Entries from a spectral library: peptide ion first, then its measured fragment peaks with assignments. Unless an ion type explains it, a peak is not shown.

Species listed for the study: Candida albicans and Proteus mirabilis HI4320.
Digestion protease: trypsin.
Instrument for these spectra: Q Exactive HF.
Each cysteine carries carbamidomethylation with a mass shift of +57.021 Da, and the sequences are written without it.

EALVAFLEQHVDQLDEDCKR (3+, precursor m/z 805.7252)
120.081 46 immonium F
173.092 54 a2
175.119 46 y1
183.077 21 b2-H2O
185.165 40 internal LV-CO
191.119 14 internal AF-CO
201.087 100 b2
213.161 30 internal LV
215.140 10 internal LE-CO
219.113 16 internal AF
233.165 13 internal FL-CO
243.135 21 internal LE
261.162 14 internal FL
296.160 19 b3-H2O
303.212 10 y2
314.170 45 b3
395.228 15 b4-H2O
463.245 31 y3
466.266 11 b5-H2O
707.318 22 y5
822.348 19 y6
935.421 10 y7
1063.499 12 y8
1178.501 26 y9
1277.582 25 y10
1414.651 13 y11
Reliability: 0.99

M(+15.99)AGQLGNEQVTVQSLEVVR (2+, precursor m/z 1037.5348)
171.112 18 internal LG
175.119 64 y1
186.087 27 internal GQ
191.085 44 a2
219.080 87 b2
274.187 20 y2
276.102 29 b3
340.159 15 b4-CH4SO
373.253 25 y3
404.159 48 b4
502.294 18 y4
517.239 25 b5
702.413 41 y6
830.468 50 y7
929.534 43 y8
1030.592 100 y9
1129.646 29 y10
1257.710 28 y11
1386.754 15 y12
1557.824 56 y14
1670.901 20 y15
Reliability: 0.99